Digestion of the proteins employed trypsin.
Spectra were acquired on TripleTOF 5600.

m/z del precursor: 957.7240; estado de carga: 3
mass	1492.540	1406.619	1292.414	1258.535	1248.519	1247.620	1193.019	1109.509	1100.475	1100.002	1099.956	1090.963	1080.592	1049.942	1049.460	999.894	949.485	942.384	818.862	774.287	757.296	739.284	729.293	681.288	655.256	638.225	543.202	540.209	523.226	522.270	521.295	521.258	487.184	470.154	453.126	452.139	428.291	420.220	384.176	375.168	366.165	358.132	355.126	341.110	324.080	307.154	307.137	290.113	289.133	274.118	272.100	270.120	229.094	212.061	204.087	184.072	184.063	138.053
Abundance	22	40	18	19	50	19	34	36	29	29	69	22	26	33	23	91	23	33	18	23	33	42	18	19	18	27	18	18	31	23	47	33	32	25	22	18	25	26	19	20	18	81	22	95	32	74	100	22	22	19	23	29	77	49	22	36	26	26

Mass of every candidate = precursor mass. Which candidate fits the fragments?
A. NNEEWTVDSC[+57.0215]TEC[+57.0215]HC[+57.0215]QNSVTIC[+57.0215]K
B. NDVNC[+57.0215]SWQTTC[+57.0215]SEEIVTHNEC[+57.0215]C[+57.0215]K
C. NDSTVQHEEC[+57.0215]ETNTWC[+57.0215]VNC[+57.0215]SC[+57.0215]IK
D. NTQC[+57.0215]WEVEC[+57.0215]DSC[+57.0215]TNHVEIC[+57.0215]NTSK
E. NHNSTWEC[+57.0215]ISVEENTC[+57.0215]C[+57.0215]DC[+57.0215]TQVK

Option A, NNEEWTVDSC[+57.0215]TEC[+57.0215]HC[+57.0215]QNSVTIC[+57.0215]K.

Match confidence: high
Identified fragments:
420.220	y3
949.485	y8
1109.509	y9
1406.619	y11
818.862	y13++
942.384	y15++
999.894	y16++
1099.956	y18++
1193.019	y19++
229.094	b2
358.132	b3
487.184	b4
289.133	y2-H2O
290.113	y2-NH3
1090.963	y18-H2O++
1248.519	y20-H2O++
341.110	b3-NH3
470.154	b4-NH3
655.256	b5-H2O
757.296	b6-NH3
375.168	int TIC[+57.0215]